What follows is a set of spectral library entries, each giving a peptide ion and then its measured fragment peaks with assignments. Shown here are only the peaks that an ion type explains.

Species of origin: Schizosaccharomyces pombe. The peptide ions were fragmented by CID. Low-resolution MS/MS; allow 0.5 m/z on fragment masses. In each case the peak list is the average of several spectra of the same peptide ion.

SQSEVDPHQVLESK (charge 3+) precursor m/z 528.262
[937.50,2] "y8", [684.50,40] "y12^2", [646.30,19] "b6", [641.10,3] "y11^2", [628.10,11] "b6-H2O", [576.60,2] "y10^2", [469.40,100] "y8^2"
Confidence: 0.99